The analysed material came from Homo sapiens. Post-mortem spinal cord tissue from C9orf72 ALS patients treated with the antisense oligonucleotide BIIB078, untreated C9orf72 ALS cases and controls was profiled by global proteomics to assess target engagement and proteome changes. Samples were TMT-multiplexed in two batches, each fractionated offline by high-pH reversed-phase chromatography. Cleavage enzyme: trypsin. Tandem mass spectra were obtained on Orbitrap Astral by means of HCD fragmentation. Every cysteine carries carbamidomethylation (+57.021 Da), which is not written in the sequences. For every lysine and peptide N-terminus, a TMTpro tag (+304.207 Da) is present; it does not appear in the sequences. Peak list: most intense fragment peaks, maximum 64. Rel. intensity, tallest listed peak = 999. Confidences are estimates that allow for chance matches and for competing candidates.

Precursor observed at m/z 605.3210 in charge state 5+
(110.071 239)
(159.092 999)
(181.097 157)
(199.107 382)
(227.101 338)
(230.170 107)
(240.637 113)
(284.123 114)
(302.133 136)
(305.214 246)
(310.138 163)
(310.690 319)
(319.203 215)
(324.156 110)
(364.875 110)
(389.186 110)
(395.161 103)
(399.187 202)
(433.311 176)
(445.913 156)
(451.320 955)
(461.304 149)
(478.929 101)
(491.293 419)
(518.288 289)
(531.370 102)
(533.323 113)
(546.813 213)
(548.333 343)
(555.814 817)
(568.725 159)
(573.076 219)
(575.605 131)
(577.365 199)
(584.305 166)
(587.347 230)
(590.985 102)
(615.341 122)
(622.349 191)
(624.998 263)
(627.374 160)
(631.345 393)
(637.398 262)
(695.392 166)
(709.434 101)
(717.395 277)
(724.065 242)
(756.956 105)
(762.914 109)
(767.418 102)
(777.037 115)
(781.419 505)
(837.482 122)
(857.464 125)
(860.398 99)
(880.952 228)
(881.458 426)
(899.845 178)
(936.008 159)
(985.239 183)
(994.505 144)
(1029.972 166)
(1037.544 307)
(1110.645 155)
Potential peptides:
- KEDEPPEQAEPEPTEAWK, 99%
Molecular formula: C116[13C]21H211N25[15N]6O44; Mass error: -2.2 ppm; Share of listed intensity explained: 57%; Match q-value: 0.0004; Source protein: Protein 4.1 (EPB41, P11171); Position in protein: 598-615; Protein's organism: Homo sapiens
Peak annotations: W immonium (159.092) | internal PT-18 (181.097) | internal PT (199.107) | internal EP (227.101) | internal TEA-18 (284.123) | internal TEA (302.133) | whole tag (305.214) | y2-17(2+) (310.690) | y2(2+) (319.203) | internal EPP (324.156) | internal PTEA (399.187) | y1-18 (433.311) | y1 (451.320) | b3(2+) (491.293) | y6(2+) (518.288) | b4-18(2+) (546.813) | b4(2+) (555.814) | y8(2+) (631.345) | y2 (637.398) | b7(2+) (717.395) | b8(2+) (781.419) | y4 (837.482) | b10(2+) (881.458) | b12(2+) (994.505) | b4 (1110.645)